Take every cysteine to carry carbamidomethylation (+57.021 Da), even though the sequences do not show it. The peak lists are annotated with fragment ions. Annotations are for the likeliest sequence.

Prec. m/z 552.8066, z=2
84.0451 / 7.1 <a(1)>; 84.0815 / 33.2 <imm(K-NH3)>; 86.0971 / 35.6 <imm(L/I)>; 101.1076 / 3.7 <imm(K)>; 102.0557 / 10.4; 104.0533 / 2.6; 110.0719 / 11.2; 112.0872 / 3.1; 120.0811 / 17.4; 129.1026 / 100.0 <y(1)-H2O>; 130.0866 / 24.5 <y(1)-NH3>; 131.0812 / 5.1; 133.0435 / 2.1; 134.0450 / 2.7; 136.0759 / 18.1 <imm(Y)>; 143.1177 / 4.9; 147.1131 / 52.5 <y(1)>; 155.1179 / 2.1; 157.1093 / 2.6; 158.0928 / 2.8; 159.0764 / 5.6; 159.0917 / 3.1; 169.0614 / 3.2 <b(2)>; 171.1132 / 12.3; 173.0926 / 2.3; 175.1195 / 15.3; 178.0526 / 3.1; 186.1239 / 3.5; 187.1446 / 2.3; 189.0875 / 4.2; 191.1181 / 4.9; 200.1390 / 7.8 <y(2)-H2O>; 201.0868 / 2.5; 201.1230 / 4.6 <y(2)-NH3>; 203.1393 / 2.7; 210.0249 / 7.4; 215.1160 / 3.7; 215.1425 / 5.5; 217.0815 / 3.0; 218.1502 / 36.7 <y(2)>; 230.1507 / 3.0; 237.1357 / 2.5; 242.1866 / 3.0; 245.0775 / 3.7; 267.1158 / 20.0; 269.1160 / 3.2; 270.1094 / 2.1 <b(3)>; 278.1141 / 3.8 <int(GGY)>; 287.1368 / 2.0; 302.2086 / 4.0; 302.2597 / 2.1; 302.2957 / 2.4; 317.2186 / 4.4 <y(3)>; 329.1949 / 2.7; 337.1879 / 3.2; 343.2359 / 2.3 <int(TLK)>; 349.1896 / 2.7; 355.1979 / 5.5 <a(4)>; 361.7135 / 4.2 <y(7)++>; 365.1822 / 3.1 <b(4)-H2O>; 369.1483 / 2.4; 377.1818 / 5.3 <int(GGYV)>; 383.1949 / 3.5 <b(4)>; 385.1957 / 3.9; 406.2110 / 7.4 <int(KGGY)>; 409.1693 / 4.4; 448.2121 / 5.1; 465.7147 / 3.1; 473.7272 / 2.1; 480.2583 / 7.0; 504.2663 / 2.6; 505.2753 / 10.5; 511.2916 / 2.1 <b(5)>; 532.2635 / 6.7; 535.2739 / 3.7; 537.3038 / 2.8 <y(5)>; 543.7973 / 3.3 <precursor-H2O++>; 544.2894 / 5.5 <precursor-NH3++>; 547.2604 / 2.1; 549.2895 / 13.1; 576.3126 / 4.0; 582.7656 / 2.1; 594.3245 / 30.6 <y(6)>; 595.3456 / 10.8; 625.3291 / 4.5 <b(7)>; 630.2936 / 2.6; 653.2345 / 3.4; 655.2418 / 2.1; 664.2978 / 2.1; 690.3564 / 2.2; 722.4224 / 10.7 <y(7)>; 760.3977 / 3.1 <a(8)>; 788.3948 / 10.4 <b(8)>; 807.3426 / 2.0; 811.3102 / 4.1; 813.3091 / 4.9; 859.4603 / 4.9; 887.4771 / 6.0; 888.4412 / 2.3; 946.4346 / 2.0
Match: [Gln->pyro-Glu]-QGTLKGGYVAK
Estimated confidence: confident
Runners-up: -
Mass error: +1.0 ppm
Explained intensity: 58%
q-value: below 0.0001

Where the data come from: Sampled organism(s): Ectocarpus siliculosus. The proteins had been digested by trypsin. These are HCD spectra acquired on Q Exactive HF-X.